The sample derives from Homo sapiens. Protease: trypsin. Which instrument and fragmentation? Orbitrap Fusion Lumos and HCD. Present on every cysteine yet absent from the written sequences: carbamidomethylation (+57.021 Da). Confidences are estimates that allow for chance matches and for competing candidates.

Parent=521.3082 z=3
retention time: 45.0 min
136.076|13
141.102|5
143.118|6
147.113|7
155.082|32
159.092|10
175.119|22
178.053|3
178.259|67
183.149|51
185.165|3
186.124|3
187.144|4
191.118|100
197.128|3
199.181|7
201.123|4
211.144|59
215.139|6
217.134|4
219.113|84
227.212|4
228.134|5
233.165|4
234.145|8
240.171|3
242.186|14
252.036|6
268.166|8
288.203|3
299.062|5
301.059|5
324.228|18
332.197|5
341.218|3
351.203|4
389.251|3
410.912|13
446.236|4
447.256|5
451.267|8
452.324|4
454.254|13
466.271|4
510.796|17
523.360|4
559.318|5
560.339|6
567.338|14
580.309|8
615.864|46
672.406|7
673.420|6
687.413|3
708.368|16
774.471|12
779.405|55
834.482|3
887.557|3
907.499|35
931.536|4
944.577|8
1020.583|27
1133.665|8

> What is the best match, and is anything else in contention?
{"AFLPLLKAQEYIR": "99%"}

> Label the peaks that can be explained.
191.118: a2, 219.113: b2, 211.144: int LP, 779.405: y6, 183.149: int LP-CO, 615.864: y10 2+, 907.499: y7, 1020.583: y8, 175.119: y1, 324.228: int LPL, 510.796: y8 2+, 708.368: y5, 242.186: int LK, 567.338: y9 2+, 454.254: y7 2+, 136.076: immonium Y, 410.912: y10 3+, 451.267: y3, 580.309: y4, 1133.665: y9, 672.406: y11 2+, 332.197: b3, 452.324: int PLLK, 523.360: int PLLKA, 288.203: y2
Probably mixed in: FKEANNFLWPFKLSSPR [z=4] - 446.236: y4, 559.318: y5, 687.413: y6, 834.482: y7, 931.536: y8